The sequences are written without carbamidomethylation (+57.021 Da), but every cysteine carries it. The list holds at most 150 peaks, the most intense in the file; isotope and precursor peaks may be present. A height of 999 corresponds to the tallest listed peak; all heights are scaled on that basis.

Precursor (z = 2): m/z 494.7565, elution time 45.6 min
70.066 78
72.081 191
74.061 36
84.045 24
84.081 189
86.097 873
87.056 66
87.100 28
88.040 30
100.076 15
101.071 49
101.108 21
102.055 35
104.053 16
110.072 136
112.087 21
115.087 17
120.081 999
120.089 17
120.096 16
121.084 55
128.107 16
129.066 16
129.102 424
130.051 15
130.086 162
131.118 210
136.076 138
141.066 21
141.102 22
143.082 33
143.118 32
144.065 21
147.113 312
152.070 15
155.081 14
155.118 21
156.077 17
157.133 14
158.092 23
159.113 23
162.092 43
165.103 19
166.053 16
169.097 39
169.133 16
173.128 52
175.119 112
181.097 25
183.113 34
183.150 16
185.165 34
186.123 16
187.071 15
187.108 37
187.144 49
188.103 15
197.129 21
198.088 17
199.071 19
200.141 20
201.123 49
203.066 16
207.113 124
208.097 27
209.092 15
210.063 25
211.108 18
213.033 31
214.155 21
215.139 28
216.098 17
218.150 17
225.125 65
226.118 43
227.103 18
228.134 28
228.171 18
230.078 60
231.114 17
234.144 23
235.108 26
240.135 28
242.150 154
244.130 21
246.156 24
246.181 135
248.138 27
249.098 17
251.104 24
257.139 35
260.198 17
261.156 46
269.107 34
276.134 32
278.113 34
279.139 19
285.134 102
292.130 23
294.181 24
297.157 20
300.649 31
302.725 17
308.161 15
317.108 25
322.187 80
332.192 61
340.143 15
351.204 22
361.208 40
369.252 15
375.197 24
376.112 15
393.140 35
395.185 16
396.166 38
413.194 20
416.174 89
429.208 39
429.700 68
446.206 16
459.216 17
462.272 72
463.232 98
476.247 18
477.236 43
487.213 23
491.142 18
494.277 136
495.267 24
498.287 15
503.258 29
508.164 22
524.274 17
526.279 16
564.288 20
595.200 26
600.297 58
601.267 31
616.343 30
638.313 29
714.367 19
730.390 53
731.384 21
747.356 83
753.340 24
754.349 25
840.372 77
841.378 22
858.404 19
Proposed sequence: LQFHMANK - very high, 99%
Mods: none | Monoisotopic mass: 987.4960 Da | Precursor mass error: +2.5 ppm | Share of listed intensity explained: 54% | Measured neutral mass: 987.498 Da | Order taken from the database: L1-Q2
Fragment assignments: 120.081 is imm. F, 86.097 is imm. L/I, 129.102 is y1-18, 147.113 is y1, 84.081 is imm. K-17, 130.086 is y1-17, 242.150 is b2, 110.072 is imm. H, 285.134 is internal FH, 463.232 is y4, 416.174 is internal FHM, 747.356 is y6, 429.700 is y7-17^2, 87.056 is imm. N, 225.125 is b2-17, 332.192 is y3, 600.297 is y5, 121.084 is imm. F iso1, 101.071 is imm. Q, 261.156 is y2, 257.139 is internal FH-28, 269.107 is internal HM, 276.134 is internal QF, 300.649 is y5^2, 87.100 is imm. L/I iso1, 248.138 is internal QF-28, 84.045 is imm. Q-17, 487.213 is internal FHMA, 292.130 is y5-17^2, 214.155 is a2, 244.130 is y2-17, 101.108 is imm. K, 413.194 is b7-17^2, 858.404 is y7-17, 104.053 is imm. M, 526.279 is b4, 446.206 is y4-17, 340.143 is internal HMA
Another precursor seems to contribute: FSDNYDVK, charge 2, m/z 494.23; its peaks: 235.108 is b2, 246.181 is y2, 361.208 is y3, 524.274 is y4, 638.313 is y5, 753.340 is y6, 840.372 is y7

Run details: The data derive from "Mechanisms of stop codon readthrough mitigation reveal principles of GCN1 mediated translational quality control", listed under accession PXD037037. Organisms in this study: Caenorhabditis elegans and Homo sapiens. The digest was prepared with trypsin. Instrument and fragmentation method: Q Exactive HF, HCD.